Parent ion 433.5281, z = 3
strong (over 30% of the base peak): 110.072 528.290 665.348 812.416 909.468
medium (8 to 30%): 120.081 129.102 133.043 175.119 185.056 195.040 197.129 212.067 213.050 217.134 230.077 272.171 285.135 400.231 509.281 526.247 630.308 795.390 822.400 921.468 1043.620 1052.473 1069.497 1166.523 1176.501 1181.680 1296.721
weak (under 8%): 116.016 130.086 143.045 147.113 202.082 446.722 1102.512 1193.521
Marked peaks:
175.119 y1
272.171 y2
400.231 y3
528.290 y4
665.348 y5
812.416 y6
909.468 y7
1069.497 y8
230.077 b2
795.390 y6-NH3
446.722 y7-NH3++
1052.473 y8-NH3
1166.523 y9-NH3
212.067 b2-H2O
213.050 b2-NH3
202.082 a2
285.135 internal FH
110.072 imm H
120.081 imm F
133.043 imm C(cam)
Ranked matches:
1) DNC[Carbamidomethyl]PFHQQPR: secure
Elemental formula: C54H79N19O17S
Theoretical neutral mass: 1297.5622 Da
Error: +0.2 ppm
Matched intensity: 72%
Backbone bonds with an ion: 8 of 9
Taxon: Nematostella vectensis
Neutral mass: 1297.562 Da
Stretches of unproven order: D1-N2

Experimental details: The sample was prepared from Nematostella vectensis. Digestion of the proteins employed trypsin. The instrument used was Q Exactive. Fragment m/z values are singly charged equivalents where a charge could be assigned, and as recorded otherwise.